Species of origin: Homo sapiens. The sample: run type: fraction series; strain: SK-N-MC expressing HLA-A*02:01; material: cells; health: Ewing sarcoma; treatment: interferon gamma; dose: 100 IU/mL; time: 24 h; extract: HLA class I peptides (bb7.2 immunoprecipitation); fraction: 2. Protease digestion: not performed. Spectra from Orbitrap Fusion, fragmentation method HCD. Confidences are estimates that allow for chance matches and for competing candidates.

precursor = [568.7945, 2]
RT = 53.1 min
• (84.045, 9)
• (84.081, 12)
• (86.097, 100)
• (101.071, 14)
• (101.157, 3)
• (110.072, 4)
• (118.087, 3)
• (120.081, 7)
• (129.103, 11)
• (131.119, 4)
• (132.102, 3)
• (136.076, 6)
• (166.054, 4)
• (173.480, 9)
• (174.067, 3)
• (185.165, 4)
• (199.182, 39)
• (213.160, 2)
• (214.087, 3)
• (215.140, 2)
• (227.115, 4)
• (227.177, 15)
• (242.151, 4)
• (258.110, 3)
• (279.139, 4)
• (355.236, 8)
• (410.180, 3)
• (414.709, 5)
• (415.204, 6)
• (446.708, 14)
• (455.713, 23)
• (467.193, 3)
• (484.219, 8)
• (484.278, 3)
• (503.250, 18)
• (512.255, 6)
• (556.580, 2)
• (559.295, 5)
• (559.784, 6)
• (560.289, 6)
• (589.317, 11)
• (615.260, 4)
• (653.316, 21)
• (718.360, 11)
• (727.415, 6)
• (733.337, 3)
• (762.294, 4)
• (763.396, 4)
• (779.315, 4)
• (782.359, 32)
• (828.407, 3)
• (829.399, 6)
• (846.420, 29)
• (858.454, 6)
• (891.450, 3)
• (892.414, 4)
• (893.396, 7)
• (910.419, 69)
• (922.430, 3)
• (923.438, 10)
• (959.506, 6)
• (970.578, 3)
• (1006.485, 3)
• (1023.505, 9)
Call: ILQESRMM[Oxidation]I
Estimated probability: 98%
Formula: C47H85N13O15S2 | Precursor mass error: +1.3 ppm | Explained intensity: 75% | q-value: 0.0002 | Protein match: Tubulin-specific chaperone A (TBCA, O75347) | Taxon: Homo sapiens
Peak labels: imm E-H2O 84.045, imm L/I 86.097, imm Q 101.071, y1+ 132.102, a2+ 199.182, y2-CH4SO+ 215.140, b2+ 227.177, internal LQ 242.151, internal QE 258.110, y2+ 279.139, b3+ 355.236, y3+ 410.180, y7-H2O++ 446.708, y7++ 455.713, b4+ 484.278, b8++ 503.250, y8++ 512.255, p-NH3++ 560.289, y5-CH4SO+ 589.317, y5+ 653.316, y6-CH4SO+ 718.360, b6+ 727.415, y6+ 782.359, y7-CH4SO+ 846.420, b7+ 858.454, y7-H2O+ 892.414, y7-NH3+ 893.396, y7+ 910.419, y8-CH4SO+ 959.506, y8-NH3+ 1006.485, y8+ 1023.505